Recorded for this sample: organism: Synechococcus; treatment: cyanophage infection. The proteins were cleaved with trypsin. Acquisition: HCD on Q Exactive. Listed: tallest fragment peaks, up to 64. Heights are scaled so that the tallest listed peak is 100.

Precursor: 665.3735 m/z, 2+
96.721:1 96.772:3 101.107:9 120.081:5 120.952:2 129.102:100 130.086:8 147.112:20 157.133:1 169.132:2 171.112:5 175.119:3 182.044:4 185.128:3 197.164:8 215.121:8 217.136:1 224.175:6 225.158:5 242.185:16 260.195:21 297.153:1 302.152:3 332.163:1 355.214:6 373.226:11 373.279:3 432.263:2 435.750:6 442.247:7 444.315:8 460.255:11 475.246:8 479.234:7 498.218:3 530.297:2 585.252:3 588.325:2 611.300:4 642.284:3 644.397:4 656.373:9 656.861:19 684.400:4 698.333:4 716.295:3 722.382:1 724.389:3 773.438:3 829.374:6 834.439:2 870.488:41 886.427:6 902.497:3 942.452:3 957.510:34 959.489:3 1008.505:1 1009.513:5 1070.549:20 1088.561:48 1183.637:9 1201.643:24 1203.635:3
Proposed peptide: KLMSPEAEAILK
Confidence: 99%
Other contenders: -
Theoretical neutral mass: 1328.7374 Da
Precursor error: -3.7 ppm
Intensity explained: 81%
Bond coverage: 10 of 11
Precursor neutral mass: 1328.732 Da
Residues whose order the peaks leave open: A7-E8
Peaks accounted for:
y1-H2O 129.10
y10 1088.56
y8 870.49
y9 957.51
y11 1201.64
y2 260.20
b10 1070.55
y1 147.11
precursor-NH3 2+ 656.86
b2 242.19
b4 460.26
b3 373.23
precursor-H2O 2+ 656.37
b11 1183.64
a1 101.11
y1-NH3 130.09
y4 444.32
b4-H2O 442.25
b9 2+ 479.23
b3-H2O 355.21
b2-H2O 224.18
y8 2+ 435.75
b8 886.43
b2-NH3 225.16
int PEAEAI 611.30
y6 644.40
y7 773.44
y3 373.28
int AI 185.13
int PEAEA 498.22
a4 432.26
int AI-CO 157.13
int LMS 332.16